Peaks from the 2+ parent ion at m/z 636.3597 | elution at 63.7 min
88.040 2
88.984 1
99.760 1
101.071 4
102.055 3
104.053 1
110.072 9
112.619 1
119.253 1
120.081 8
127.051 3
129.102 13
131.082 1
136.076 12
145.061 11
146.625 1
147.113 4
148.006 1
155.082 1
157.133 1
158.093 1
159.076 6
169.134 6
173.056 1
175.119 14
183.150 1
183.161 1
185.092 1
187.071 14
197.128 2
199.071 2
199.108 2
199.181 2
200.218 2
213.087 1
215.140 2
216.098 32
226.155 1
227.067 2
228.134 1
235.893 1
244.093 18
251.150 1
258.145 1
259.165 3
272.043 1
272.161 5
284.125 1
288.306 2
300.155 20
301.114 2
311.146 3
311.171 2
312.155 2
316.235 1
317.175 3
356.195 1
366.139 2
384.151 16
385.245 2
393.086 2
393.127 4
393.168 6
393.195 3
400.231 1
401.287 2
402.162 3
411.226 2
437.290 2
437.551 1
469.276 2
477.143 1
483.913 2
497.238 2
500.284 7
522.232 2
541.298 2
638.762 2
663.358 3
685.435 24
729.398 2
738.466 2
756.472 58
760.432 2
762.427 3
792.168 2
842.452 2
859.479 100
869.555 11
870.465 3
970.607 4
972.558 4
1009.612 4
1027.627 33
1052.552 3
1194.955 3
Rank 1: GELIPVNFLNR (prob. 0.99)
Molecular formula: C58H94N16O16; Theoretical neutral mass: 1270.7034 Da; Explained intensity: 33%; Bonds covered: 7 of 10; Residues whose order the peaks leave open: G1-E2, N7-F8, L9-N10
Assigned peaks:
102.055,Imm-E
120.081,Imm-F
158.093,y1-NH3
159.076,a2
175.119,y1
187.071,b2
272.161,a3
300.155,b3
311.171,PVN internal
663.358,y5
762.427,y6
842.452,y7-NH3
859.479,y7
870.465,b8
972.558,y8

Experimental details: Biological source: Schistosoma mansoni. The sample: material: esophageal fragment; time: adult, 45 days after mouse infection. Proteins were cut into peptides with trypsin.